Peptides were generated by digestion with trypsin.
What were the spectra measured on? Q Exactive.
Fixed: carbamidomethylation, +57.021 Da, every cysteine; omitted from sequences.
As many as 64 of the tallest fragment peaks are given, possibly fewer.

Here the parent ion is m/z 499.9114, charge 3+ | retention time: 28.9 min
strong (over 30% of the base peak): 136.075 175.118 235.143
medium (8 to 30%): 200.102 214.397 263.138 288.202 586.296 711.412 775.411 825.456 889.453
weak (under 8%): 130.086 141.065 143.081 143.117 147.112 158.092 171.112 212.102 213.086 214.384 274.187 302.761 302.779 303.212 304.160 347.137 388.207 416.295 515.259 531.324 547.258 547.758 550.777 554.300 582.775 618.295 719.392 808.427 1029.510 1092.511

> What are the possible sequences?
YVAAGM[Oxidation]NPM[Oxidation]DLKR, very strong, 99%

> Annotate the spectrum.
136.08 -> immonium Y, 235.14 -> a2, 175.12 -> y1, 775.41 -> y6, 711.41 -> y6-CH4SO, 263.14 -> b2, 586.30 -> y11-CH4SO++, 825.46 -> y7-CH4SO, 889.45 -> y7, 200.10 -> AAG internal, 550.78 -> y10-CH4SO++, 515.26 -> y9-CH4SO++, 388.21 -> y6++, 618.30 -> y11++, 416.30 -> y3, 171.11 -> VA internal, 143.08 -> AA internal, 547.76 -> y9++ isotope, 143.12 -> VA-CO internal, 547.26 -> y9++, 531.32 -> y4, 158.09 -> y1-NH3, 347.14 -> AAGM[Oxidation] internal, 1029.51 -> y9-CH4SO, 212.10 -> NP internal, 582.78 -> y10++, 303.21 -> y2

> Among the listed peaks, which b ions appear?
b2.